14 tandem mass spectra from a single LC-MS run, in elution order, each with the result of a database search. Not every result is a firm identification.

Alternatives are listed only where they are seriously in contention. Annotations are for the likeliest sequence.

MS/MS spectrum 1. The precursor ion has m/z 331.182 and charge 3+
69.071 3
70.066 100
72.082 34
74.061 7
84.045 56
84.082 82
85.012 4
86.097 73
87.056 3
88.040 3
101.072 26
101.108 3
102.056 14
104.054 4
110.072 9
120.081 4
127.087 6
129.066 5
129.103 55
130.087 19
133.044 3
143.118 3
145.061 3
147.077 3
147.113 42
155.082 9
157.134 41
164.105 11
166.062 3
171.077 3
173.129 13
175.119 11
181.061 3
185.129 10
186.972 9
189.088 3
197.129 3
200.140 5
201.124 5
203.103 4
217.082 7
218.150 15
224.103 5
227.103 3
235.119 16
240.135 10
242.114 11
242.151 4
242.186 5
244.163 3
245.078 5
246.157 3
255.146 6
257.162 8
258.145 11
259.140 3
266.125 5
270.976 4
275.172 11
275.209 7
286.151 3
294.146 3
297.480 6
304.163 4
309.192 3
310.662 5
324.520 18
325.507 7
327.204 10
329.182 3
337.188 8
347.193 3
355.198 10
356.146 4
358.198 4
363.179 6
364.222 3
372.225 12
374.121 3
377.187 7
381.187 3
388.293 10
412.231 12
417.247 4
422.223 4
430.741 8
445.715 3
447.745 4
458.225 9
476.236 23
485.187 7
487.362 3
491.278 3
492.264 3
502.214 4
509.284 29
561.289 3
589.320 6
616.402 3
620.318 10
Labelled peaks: 147.113: y1, 74.061: y1^2+, 275.172: y2, 412.231: y3, 509.284: y4, 255.146: y4^2+, 447.745: y8^2+, 155.082: b2, 242.114: b3, 355.198: b4, 129.103: y1-H2O, 130.087: y1-NH3, 257.162: y2-H2O, 258.145: y2-NH3, 620.318: y5-NH3, 310.662: y5-NH3^2+, 224.103: b3-H2O, 337.188: b4-H2O, 127.087: a2, 327.204: a4, 325.507: precursor-NH3^3+, 329.182: internal-SIQ, 363.179: internal-QPH, 70.066: Imm-P, 84.045: Imm-Q-NH3, 84.082: Imm-K-NH3, 86.097: Imm-L/I, 101.072: Imm-Q, 101.108: Imm-K, 110.072: Imm-H
First choice: PGSIQPHQK - 99%
Mods: none
Theoretical neutral mass: 990.5247 Da
Taxon: Mus musculus
Residues the ladder does not order: none

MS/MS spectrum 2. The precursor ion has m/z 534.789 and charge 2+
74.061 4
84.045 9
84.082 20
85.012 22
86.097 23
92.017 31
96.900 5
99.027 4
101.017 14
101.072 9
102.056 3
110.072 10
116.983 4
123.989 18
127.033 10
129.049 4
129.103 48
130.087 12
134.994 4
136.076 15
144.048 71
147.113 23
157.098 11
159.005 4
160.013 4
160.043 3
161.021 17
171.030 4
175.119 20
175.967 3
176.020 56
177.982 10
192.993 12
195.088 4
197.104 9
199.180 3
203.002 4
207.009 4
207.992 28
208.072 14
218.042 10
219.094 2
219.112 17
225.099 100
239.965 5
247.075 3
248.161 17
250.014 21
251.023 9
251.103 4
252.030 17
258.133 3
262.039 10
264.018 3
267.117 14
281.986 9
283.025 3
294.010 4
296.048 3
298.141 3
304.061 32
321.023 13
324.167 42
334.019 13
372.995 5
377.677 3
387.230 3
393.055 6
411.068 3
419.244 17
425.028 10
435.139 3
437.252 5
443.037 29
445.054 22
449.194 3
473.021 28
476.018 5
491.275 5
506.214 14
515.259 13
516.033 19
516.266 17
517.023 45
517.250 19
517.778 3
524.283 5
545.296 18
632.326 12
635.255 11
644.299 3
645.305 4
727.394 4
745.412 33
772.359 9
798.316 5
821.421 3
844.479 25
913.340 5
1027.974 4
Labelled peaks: 147.113: y1, 248.161: y2, 545.296: y5, 632.326: y6, 745.412: y7, 844.479: y8, 491.275: y9^2+, 225.099: b2, 324.167: b3, 437.252: b4, 524.283: b5, 821.421: b8, 129.103: y1-H2O, 130.087: y1-NH3, 727.394: y7-H2O, 419.244: b4-H2O, 197.104: a2, 298.141: internal-PAE, 74.061: Imm-T, 84.045: Imm-E-H2O, 84.082: Imm-K-NH3, 86.097: Imm-L/I, 102.056: Imm-E, 110.072: Imm-H
First choice: SHVLSPAETK - 99%
Mods: none
Theoretical neutral mass: 1067.5611 Da
Taxon: Mus musculus
Termini: one end was not made by the enzyme
Residues the ladder does not order: P6-E8

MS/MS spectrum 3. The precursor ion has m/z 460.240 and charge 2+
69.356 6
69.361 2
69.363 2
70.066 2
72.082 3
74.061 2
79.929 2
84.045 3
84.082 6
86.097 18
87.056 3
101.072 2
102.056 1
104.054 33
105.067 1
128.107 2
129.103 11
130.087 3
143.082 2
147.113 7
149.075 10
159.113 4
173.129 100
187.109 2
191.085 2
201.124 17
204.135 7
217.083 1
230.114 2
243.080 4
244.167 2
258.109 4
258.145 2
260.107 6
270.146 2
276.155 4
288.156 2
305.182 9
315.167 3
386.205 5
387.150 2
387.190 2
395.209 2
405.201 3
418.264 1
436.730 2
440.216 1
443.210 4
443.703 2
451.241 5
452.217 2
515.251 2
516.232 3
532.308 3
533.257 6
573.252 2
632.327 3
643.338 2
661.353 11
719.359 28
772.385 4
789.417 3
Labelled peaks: 147.113: y1, 276.155: y2, 533.257: y4, 632.327: y5, 719.359: y6, 201.124: b2, 288.156: b3, 129.103: y1-H2O, 130.087: y1-NH3, 258.145: y2-H2O, 386.205: y3-H2O, 387.190: y3-NH3, 515.251: y4-H2O, 516.232: y4-NH3, 270.146: b3-H2O, 173.129: a2, 159.113: internal-SV-CO, 187.109: internal-SV, 230.114: internal-Q[+0.9840]Q-CO, 258.109: internal-Q[+0.9840]Q, 387.150: internal-Q[+0.9840]QE, 72.082: Imm-V, 84.045: Imm-E-H2O, 84.082: Imm-K-NH3, 86.097: Imm-L/I, 101.072: Imm-Q, 102.056: Imm-E
First choice: SISVQ[+0.9840]QEK - 65%; alternatively SISVQQ[+0.9840]EK - 35%
Too few site-determining ions to place the modification firmly.
Taxon: Mus musculus

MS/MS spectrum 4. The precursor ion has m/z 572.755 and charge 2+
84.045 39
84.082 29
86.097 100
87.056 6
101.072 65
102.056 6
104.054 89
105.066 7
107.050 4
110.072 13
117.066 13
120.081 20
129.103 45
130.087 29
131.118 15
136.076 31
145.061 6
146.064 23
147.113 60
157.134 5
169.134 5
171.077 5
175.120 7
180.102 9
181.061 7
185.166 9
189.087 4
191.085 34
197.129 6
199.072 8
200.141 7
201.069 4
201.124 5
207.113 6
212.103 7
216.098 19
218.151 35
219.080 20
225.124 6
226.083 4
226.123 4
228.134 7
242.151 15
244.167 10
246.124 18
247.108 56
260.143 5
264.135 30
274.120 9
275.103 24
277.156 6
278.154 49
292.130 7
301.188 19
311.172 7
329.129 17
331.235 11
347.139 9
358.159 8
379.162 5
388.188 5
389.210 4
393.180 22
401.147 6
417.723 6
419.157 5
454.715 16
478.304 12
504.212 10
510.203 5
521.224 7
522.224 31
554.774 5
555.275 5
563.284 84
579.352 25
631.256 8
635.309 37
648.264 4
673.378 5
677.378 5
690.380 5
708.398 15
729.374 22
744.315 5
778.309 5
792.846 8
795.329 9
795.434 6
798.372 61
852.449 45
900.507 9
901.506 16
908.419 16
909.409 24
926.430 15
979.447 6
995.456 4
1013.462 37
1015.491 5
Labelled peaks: 147.113: y1, 278.154: y2, 393.180: y3, 522.224: y4, 635.309: y5, 798.372: y6, 926.430: y7, 1013.462: y8, 219.080: b2, 347.139: b3, 510.203: b4, 129.103: y1-H2O, 130.087: y1-NH3, 260.143: y2-H2O, 504.212: y4-H2O, 908.419: y7-H2O, 909.409: y7-NH3, 454.715: y7-H2O^2+, 995.456: y8-H2O, 201.069: b2-H2O, 329.129: b3-H2O, 191.085: a2, 216.098: internal-SQ, 264.135: internal-QY-CO, 277.156: internal-YL, 292.130: internal-QY, 358.159: internal-LEN[+0.9840], 379.162: internal-SQY, 521.224: internal-YLEN[+0.9840], 84.045: Imm-E-H2O, 84.082: Imm-K-NH3, 86.097: Imm-L/I, 101.072: Imm-Q, 102.056: Imm-E, 104.054: Imm-M, 136.076: Imm-Y
First choice: MSQYLEN[+0.9840]MK - 99%
Mods: deamidation on N7
Theoretical neutral mass: 1143.4940 Da
Taxon: Mus musculus
Residues the ladder does not order: none

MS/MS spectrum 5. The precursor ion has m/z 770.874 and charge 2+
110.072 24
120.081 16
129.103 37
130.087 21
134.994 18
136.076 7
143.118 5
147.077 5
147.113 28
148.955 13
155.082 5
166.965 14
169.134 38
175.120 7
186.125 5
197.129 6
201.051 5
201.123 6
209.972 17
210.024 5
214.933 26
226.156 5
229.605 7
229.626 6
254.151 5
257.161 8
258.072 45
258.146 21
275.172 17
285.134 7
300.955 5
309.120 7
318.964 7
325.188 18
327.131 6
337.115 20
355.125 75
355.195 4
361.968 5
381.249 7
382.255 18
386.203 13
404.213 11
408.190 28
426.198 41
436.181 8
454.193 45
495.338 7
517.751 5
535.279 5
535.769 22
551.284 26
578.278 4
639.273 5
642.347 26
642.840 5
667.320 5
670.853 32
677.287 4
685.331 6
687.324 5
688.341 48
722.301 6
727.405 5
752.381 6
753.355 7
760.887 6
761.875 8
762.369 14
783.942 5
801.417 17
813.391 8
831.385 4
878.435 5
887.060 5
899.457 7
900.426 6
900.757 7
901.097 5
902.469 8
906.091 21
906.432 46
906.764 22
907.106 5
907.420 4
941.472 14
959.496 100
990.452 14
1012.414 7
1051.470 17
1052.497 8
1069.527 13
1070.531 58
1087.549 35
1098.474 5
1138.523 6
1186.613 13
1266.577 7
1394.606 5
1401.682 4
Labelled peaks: 147.113: y1, 275.172: y2, 404.213: y3, 551.284: y4, 688.341: y5, 801.417: y6, 902.469: y7, 959.496: y8, 1087.549: y9, 1186.613: y10, 642.347: y11^2+, 670.853: y12^2+, 201.051: b2, 258.072: b3, 355.125: b4, 454.193: b5, 639.273: b7, 990.452: b10, 1266.577: b12, 129.103: y1-H2O, 130.087: y1-NH3, 257.161: y2-H2O, 258.146: y2-NH3, 386.203: y3-H2O, 941.472: y8-H2O, 1070.531: y9-NH3, 535.279: y9-H2O^2+, 535.769: y9-NH3^2+, 337.115: b4-H2O, 436.181: b5-H2O, 722.301: b8-H2O, 327.131: a4, 426.198: a5, 761.875: precursor-H2O^2+, 762.369: precursor-NH3^2+, 155.082: internal-GP, 169.134: internal-PV-CO, 197.129: internal-PV, 254.151: internal-GPV, 285.134: internal-HF, 325.188: internal-PVQ, 110.072: Imm-H, 120.081: Imm-F
First choice: [+27.9949]-GDGPVQGTIHFEQK - 90%
Mods: formylation on the N-terminus
Theoretical neutral mass: 1539.7318 Da
Taxon: Mus musculus
Residues the ladder does not order: G1-D2

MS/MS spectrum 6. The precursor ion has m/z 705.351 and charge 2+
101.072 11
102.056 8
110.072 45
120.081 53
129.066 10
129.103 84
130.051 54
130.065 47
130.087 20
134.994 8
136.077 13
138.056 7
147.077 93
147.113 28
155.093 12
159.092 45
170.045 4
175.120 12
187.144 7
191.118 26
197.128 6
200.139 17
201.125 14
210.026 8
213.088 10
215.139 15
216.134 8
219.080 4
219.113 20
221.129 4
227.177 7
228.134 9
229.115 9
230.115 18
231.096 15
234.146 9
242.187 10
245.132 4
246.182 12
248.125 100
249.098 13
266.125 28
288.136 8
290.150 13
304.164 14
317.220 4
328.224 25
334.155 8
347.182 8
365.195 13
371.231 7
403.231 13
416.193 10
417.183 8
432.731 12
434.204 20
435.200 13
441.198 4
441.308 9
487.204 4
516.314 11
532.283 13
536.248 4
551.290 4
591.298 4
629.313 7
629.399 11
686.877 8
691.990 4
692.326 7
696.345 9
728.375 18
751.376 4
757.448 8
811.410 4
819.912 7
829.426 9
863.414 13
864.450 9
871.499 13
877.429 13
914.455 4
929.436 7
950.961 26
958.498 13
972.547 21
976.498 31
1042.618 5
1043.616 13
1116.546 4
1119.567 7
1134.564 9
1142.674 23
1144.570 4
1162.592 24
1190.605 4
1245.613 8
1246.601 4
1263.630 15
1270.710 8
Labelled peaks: 147.077: y1, 248.125: y2, 434.204: y3, 242.187: b2, 371.231: b3, 629.313: b5, 728.375: b6, 829.426: b7, 976.498: b8, 1162.592: b9, 1263.630: b10, 129.066: y1-H2O, 130.051: y1-NH3, 230.115: y2-H2O, 231.096: y2-NH3, 416.193: y3-H2O, 417.183: y3-NH3, 811.410: b7-H2O, 958.498: b8-H2O, 1144.570: b9-H2O, 1245.613: b10-H2O, 1246.601: b10-NH3, 696.345: precursor-H2O^2+, 435.200: internal-TFW, 487.204: internal-EEEV, 536.248: internal-TFWT, 101.072: Imm-Q, 102.056: Imm-E, 120.081: Imm-F, 159.092: Imm-W
First choice: LKEEEVTFWTQ - 99%
Mods: none
Theoretical neutral mass: 1408.6874 Da
Taxon: Mus musculus
Termini: one end was not made by the enzyme
Residues the ladder does not order: L1-K2

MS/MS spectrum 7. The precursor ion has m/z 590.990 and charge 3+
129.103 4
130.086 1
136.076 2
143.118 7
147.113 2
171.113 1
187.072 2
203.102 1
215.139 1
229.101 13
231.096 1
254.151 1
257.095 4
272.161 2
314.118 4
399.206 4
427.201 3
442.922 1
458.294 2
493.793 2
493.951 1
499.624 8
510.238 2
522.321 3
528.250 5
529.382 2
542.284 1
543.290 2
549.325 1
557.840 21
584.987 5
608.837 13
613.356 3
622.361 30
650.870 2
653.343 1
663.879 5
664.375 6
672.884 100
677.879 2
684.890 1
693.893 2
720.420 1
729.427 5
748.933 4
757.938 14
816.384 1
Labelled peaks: 147.113: y1, 529.382: y4, 458.294: y7^2+, 522.321: y8^2+, 557.840: y9^2+, 622.361: y10^2+, 672.884: y11^2+, 729.427: y12^2+, 757.938: y13^2+, 257.095: b2, 314.118: b3, 427.201: b4, 528.250: b5, 129.103: y1-H2O, 130.086: y1-NH3, 549.325: y9-NH3^2+, 613.356: y10-H2O^2+, 663.879: y11-H2O^2+, 664.375: y11-NH3^2+, 720.420: y12-H2O^2+, 748.933: y13-H2O^2+, 510.238: b5-H2O, 229.101: a2, 399.206: a4, 584.987: precursor-H2O^3+, 143.118: internal-LG-CO, 171.113: internal-LG, 203.102: internal-TE-CO, 215.139: internal-LT, 231.096: internal-TE, 254.151: internal-GLT-H2O, 272.161: internal-GLT
First choice: C[+39.9949]LGLTEAQTRELRLK - 75%

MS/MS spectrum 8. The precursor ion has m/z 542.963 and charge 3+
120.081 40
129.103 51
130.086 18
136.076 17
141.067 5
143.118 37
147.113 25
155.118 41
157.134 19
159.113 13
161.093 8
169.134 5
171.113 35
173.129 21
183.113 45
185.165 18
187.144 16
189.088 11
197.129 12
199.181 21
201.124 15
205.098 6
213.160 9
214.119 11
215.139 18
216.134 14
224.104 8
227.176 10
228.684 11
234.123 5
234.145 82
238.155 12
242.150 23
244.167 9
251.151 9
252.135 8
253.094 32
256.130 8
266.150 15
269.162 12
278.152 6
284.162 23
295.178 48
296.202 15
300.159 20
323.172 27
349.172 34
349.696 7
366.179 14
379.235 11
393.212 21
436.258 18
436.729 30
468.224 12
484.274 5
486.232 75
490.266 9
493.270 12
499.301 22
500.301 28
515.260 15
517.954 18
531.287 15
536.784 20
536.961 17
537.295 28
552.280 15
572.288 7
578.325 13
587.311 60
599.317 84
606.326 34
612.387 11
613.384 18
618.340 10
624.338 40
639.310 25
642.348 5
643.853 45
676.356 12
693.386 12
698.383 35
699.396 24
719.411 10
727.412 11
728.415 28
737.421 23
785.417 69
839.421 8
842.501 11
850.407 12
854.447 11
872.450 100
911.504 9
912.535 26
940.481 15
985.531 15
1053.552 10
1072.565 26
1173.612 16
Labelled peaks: 147.113: y1, 234.145: y2, 349.172: y3, 486.232: y4, 599.317: y5, 300.159: y5^2+, 698.383: y6, 349.696: y6^2+, 785.417: y7, 393.212: y7^2+, 872.450: y8, 436.729: y8^2+, 985.531: y9, 493.270: y9^2+, 1072.565: y10, 536.784: y10^2+, 1173.612: y11, 587.311: y11^2+, 643.853: y12^2+, 693.386: y13^2+, 141.067: b2, 642.348: b7, 129.103: y1-H2O, 130.086: y1-NH3, 216.134: y2-H2O, 468.224: y4-H2O, 224.104: b3-H2O, 323.172: b4-H2O, 436.258: b5-H2O, 624.338: b7-H2O, 737.421: b8-H2O, 214.119: a3, 536.961: precursor-H2O^3+, 161.093: internal-TS-CO, 173.129: internal-TV-CO, 183.113: internal-TV-H2O, 185.165: internal-VI-CO, 187.144: internal-IT-CO, 189.088: internal-TS, 197.129: internal-IT-H2O, 201.124: internal-TV, 213.160: internal-VI, 215.139: internal-IT, 251.151: internal-LH, 253.094: internal-HD, 266.150: internal-T[-18.0106]TV-H2O, 284.162: internal-T[-18.0106]TV, 366.179: internal-LHD, 537.295: precursor-H2O^3+ isotope
First choice: GT[-18.0106]TVITSLSSVLHDSK - 55%; alternatively GTT[-18.0106]VITSLSSVLHDSK - 30%
Too few site-determining ions to place the modification firmly.
Taxon: Mus musculus

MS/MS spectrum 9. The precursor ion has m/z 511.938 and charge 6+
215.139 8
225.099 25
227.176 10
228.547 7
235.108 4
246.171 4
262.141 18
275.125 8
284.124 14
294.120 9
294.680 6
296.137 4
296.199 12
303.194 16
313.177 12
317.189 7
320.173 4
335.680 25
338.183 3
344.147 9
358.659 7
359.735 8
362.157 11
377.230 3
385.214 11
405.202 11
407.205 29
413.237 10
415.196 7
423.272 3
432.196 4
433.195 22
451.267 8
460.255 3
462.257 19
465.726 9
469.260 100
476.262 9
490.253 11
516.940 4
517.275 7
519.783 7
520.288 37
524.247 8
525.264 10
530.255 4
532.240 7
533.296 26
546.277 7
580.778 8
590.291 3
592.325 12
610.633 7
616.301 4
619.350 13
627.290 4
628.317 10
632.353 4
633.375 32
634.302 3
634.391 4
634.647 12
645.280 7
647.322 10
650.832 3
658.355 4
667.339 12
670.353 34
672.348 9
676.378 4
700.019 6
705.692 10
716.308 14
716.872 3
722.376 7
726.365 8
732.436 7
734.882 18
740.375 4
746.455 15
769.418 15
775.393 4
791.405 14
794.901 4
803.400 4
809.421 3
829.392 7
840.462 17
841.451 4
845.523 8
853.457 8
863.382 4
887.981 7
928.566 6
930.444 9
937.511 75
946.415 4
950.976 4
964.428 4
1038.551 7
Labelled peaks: 262.141: y2, 462.257: y4, 533.296: y5, 670.353: y6, 335.680: y6^2+, 769.418: y7, 385.214: y7^2+, 840.462: y8, 937.511: y9, 469.260: y9^2+, 313.177: y9^3+, 1038.551: y10, 519.783: y10^2+, 650.832: y12^2+, 734.882: y14^2+, 490.253: y14^3+, 803.400: y15^2+, 610.633: y17^3+, 950.976: y18^2+, 634.302: y18^3+, 705.692: y20^3+, 227.176: b2, 627.290: b5, 740.375: b6, 853.457: b7, 619.350: b11^2+, 460.255: y9-H2O^2+, 726.365: y14-NH3^2+, 794.901: y15-NH3^2+, 296.199: b3-H2O, 722.376: b6-H2O, 215.139: internal-TL, 225.099: internal-SH, 275.125: internal-HH, 284.124: internal-PAD, 296.137: internal-ASH, 344.147: internal-SHH-H2O, 362.157: internal-SHH, 433.195: internal-ASHH, 476.262: internal-PAVHA, 532.240: internal-PADFT
First choice: LLSH[+15.9949]C[+57.0215]LLVTLASHHPADFTPAVHASLDK - 70%

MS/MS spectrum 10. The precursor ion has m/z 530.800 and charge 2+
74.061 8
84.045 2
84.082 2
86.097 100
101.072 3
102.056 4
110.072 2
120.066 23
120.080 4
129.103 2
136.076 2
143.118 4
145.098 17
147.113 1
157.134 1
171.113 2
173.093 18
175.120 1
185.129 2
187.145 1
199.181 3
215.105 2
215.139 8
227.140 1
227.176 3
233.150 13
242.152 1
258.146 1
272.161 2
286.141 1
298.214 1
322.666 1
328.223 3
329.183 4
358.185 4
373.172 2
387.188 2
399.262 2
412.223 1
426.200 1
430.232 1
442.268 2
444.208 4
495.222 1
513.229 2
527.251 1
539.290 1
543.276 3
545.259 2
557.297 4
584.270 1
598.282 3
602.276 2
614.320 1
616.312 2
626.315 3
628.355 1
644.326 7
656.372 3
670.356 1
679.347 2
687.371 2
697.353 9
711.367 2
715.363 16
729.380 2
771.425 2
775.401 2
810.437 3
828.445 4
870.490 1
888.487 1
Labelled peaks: 120.066: y1, 233.150: y2, 173.093: b2, 272.161: b3, 387.188: b4, 644.326: b7, 715.363: b8, 828.445: b9, 102.056: y1-H2O, 215.139: y2-H2O, 328.223: y3-H2O, 399.262: y4-H2O, 771.425: y8-H2O, 870.490: y9-H2O, 513.229: b6-H2O, 626.315: b7-H2O, 697.353: b8-H2O, 810.437: b9-H2O, 74.061: a1, 145.098: a2, 687.371: a8, 143.118: internal-AV-CO, 157.134: internal-IA-CO, 171.113: internal-AV, 185.129: internal-IA, 199.181: internal-LL-CO, 227.176: internal-LL, 242.152: internal-GIA, 258.146: internal-SGI, 286.141: internal-AVD, 298.214: internal-IAL, 329.183: internal-SGIA, 373.172: internal-AVDS, 86.097: Imm-L/I
First choice: TAVDSGIALLT - 98%
Mods: none
Theoretical neutral mass: 1059.5812 Da
Taxon: Mus musculus
Termini: one end was not made by the enzyme
Residues the ladder does not order: T1-A2, S5-I7

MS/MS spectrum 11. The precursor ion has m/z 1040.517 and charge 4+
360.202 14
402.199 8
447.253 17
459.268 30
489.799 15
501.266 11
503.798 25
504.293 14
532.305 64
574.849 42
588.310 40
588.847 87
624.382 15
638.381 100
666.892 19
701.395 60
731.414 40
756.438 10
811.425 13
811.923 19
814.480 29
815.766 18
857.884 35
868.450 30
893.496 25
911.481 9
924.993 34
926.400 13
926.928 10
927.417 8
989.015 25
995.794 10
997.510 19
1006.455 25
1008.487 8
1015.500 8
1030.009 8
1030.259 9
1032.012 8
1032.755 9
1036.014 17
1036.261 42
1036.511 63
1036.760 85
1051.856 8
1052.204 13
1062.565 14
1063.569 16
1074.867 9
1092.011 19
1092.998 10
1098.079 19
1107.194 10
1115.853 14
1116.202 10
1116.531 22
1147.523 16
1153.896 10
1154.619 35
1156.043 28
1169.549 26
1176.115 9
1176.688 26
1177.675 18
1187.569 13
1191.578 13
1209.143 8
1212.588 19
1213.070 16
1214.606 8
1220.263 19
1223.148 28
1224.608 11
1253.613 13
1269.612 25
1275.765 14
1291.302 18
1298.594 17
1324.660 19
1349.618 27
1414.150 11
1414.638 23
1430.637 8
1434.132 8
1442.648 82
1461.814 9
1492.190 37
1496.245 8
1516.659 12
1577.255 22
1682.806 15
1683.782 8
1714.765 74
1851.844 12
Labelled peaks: -
First choice: none found

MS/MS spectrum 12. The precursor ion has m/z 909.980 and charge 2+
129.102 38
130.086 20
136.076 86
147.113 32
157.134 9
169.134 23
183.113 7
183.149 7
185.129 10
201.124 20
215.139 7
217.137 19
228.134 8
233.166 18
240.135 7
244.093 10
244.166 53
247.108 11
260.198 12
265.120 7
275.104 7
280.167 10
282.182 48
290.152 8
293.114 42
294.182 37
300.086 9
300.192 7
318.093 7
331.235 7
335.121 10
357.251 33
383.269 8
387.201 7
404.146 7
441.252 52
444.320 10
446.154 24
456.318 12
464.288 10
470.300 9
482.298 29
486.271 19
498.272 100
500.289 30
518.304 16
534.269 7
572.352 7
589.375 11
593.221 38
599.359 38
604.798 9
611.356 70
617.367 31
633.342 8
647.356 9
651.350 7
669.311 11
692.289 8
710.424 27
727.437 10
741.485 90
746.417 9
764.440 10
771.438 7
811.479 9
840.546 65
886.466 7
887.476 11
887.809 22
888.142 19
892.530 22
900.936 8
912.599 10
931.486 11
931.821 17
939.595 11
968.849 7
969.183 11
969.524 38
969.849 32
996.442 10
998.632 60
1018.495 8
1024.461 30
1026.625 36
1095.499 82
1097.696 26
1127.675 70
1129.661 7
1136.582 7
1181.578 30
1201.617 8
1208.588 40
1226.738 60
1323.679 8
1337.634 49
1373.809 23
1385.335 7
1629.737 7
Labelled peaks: 147.113: y1, 244.166: y2, 357.251: y3, 456.318: y4, 727.437: y7, 939.595: y9, 470.300: y9^2+, 1026.625: y10, 1127.675: y11, 1226.738: y12, 1373.809: y13, 318.093: b3, 446.154: b4, 593.221: b5, 692.289: b6, 129.102: y1-H2O, 130.086: y1-NH3, 300.086: b3-H2O, 282.182: internal-SVL-H2O, 300.192: internal-SVL
First choice: N[+0.9840]SDQFVTSVLDGVVLPK - 95%
Mods: deamidation on N1
Theoretical neutral mass: 1817.9411 Da
Taxon: Mus musculus
Residues the ladder does not order: N1-D3, V9-L10, D11-V13

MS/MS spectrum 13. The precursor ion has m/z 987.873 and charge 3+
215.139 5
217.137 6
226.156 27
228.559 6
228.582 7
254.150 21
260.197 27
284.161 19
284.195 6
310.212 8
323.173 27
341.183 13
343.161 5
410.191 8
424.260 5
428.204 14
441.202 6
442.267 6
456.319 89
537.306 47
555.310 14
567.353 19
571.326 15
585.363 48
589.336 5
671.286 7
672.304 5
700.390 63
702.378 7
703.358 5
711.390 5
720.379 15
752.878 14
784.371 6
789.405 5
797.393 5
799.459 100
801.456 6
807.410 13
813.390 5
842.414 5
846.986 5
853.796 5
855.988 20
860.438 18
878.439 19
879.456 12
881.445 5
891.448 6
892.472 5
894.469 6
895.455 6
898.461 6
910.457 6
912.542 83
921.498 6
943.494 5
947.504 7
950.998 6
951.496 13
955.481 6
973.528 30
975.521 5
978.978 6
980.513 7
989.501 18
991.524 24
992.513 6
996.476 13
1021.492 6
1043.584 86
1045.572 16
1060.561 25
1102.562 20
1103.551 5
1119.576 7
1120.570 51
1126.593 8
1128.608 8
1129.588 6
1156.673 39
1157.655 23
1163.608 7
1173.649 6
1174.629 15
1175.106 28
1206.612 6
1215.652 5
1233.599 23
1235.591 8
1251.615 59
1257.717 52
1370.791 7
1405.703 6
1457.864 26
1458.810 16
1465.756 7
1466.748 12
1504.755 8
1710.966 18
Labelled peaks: 260.197: y2, 456.319: y4, 585.363: y5, 700.390: y6, 799.459: y7, 912.542: y8, 1043.584: y9, 1156.673: y10, 1257.717: y11, 1370.791: y12, 1710.966: y16, 855.988: y16^2+, 284.195: b3, 442.267: b5, 589.336: b6, 720.379: b7, 807.410: b8, 878.439: b9, 991.524: b10, 1120.570: b11, 1251.615: b12, 1405.703: b14, 1504.755: b15, 567.353: y5-H2O, 846.986: y16-H2O^2+, 424.260: b5-H2O, 571.326: b6-H2O, 789.405: b8-H2O, 860.438: b9-H2O, 973.528: b10-H2O, 1102.562: b11-H2O, 1233.599: b12-H2O, 215.139: internal-LT, 254.150: internal-PGV, 310.212: internal-PVL, 341.183: internal-PGVS, 441.202: internal-VDEP
First choice: ALVGTFMSALEMPGVSLTLMLVDEPVLK - 90%
Mods: none
Theoretical neutral mass: 2960.5677 Da
Taxon: Mus musculus
Residues the ladder does not order: A1-V3, G4-T5, P13-G14, P25-V26, L27-K28

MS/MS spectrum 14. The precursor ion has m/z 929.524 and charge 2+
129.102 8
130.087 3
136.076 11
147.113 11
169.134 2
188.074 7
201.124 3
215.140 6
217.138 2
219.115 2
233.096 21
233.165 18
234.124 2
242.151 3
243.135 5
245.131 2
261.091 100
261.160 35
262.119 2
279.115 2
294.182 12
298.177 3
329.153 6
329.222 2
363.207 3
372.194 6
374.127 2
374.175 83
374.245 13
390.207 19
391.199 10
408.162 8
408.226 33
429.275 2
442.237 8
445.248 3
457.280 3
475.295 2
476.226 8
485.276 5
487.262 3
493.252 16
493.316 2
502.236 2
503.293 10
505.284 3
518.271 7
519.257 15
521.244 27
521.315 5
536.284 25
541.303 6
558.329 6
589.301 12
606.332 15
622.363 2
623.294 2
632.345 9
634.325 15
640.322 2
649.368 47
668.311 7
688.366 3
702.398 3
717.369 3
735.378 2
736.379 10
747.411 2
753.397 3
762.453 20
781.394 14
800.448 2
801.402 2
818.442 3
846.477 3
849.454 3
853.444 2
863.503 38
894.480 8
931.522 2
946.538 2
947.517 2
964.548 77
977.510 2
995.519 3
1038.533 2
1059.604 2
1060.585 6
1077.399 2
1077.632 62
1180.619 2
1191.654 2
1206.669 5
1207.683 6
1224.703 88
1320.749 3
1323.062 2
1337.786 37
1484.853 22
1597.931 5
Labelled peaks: 147.113: y1, 294.182: y2, 408.226: y3, 536.284: y4, 649.368: y5, 762.453: y6, 863.503: y7, 964.548: y8, 1077.632: y9, 1224.703: y10, 1337.786: y11, 1484.853: y12, 1597.931: y13, 261.091: b2, 374.175: b3, 521.244: b4, 634.325: b5, 781.394: b6, 894.480: b7, 129.102: y1-H2O, 130.087: y1-NH3, 391.199: y3-NH3, 518.271: y4-H2O, 519.257: y4-NH3, 632.345: y5-NH3, 846.477: y7-NH3, 946.538: y8-H2O, 947.517: y8-NH3, 1207.683: y10-NH3, 1320.749: y11-NH3, 977.510: b8-H2O, 1191.654: b10-H2O, 233.096: a2, 493.252: a4, 606.332: a5, 753.397: a6, 215.140: internal-LT, 233.165: internal-LF-CO, 234.124: internal-NF-CO, 242.151: internal-LQ, 243.135: internal-EL, 261.160: internal-LF, 262.119: internal-NF, 374.245: internal-LFL, 475.295: internal-LFLT, 521.315: internal-LFLF
First choice: MELFLFLTTILQNFK - 90%
Mods: none
Theoretical neutral mass: 1857.0110 Da
Residues the ladder does not order: M1-E2

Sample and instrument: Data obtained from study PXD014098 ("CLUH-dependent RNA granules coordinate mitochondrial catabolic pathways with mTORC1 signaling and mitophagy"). The sample was obtained from Mus musculus. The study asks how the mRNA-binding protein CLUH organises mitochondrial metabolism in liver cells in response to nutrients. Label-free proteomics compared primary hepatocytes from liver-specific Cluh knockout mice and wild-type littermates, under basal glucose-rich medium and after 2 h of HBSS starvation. Enzymatic digestion was performed using trypsin. The spectra come from Q Exactive, and fragmentation was by HCD.